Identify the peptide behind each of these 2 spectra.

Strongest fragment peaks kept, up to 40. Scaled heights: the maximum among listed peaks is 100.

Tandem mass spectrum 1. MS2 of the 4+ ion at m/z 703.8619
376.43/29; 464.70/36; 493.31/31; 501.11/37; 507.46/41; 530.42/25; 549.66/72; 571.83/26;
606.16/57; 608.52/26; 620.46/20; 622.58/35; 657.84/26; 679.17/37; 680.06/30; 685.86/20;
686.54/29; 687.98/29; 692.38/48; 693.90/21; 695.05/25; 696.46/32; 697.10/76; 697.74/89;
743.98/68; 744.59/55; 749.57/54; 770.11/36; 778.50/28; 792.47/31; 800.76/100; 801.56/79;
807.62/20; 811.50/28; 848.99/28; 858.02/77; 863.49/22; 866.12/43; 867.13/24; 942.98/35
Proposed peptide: [+229.1629]-DGQPLNMILDDGGDLTNMVHAK[+229.1629], highly likely
Protein: adenosylhomocysteinase (AHCY, A0A671US62) | Measured neutral mass: 2811.418 Da
Matched peaks: y1 376.43, b3 530.42, y8 2+ 571.83, y10 2+ 657.84, y11 2+ 686.54, y12 2+ 743.98, b13 2+ 778.50, y14-H2O 2+ 848.99, y14 2+ 858.02, b16 2+ 942.98

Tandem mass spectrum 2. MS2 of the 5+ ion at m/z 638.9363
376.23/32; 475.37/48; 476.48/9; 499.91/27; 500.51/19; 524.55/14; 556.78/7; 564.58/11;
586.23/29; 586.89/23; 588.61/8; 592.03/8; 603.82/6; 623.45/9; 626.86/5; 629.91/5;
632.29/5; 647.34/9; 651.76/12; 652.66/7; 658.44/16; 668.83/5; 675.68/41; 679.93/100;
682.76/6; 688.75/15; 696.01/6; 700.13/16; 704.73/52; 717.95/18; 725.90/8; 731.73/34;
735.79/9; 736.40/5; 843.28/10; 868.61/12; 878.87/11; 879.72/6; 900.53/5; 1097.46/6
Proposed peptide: [+229.1629]-AYHEQLSVAEITNAC[+57.0215]FEPANQLVK[+229.1629], highly likely
Measured neutral mass: 3189.645 Da
Matched peaks: y1 376.23, y2 475.37, y2 isotope 476.48, y7 2+ 499.91, y8 2+ 564.58, y3 588.61, y10 2+ 717.95, b11 2+ 735.79, b13 2+ 843.28, b14 2+ 878.87

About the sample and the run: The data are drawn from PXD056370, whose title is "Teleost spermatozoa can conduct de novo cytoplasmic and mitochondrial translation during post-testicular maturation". The sample is from Sparus aurata. Protease used: trypsin. Acquired with CID fragmentation. Fragment masses are of low resolution, good to about 0.5 m/z.